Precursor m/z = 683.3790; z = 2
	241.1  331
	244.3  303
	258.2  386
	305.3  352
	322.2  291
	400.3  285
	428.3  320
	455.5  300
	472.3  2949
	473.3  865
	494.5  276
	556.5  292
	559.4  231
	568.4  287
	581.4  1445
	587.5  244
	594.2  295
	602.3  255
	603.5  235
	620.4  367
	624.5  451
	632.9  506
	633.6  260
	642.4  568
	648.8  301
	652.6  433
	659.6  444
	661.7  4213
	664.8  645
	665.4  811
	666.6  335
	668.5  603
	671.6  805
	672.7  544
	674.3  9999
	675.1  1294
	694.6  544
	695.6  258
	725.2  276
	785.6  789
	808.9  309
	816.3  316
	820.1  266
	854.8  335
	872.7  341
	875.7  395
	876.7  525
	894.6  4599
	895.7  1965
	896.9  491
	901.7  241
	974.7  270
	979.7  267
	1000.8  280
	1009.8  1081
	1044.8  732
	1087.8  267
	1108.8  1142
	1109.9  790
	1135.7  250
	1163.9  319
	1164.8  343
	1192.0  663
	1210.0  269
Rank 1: TRVDSLLSTAFR - almost certain, 99%
Elemental formula: C59H100N18O19; Calculated mass: 1364.7412 Da; Bond coverage: 8 of 11; Protein: Zinc finger protein jing (jing, Q7KHG2); Protein positions: 1368-1379; Stretches of unproven order: T1-R2, T9-A10, F11-R12
Peak assignments: 258.2 b2, 305.3 y2-NH3, 455.5 b4-NH3, 472.3 b4, 473.3 b4 isotope, 494.5 y4, 559.4 b5, 581.4 y5, 674.3 precursor-H2O++, 694.6 y6, 695.6 y6 isotope, 785.6 b7, 872.7 b8, 876.7 y8-H2O, 894.6 y8, 895.7 y8 isotope, 1009.8 y9, 1044.8 b10, 1108.8 y10, 1109.9 y10 isotope

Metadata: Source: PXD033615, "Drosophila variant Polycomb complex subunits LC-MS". The sample analysed here came from Drosophila melanogaster. Recorded for this sample: material: embryo nuclear extract; time: 12 to 24 h embryos; treatment: bait Jarid2; genotype: BioTAP-tagged transgenic line; method: BioTAP-XL affinity purification. Digestion: trypsin. The method of fragmentation was CID. The fragment scans are low resolution (about ±0.5 m/z).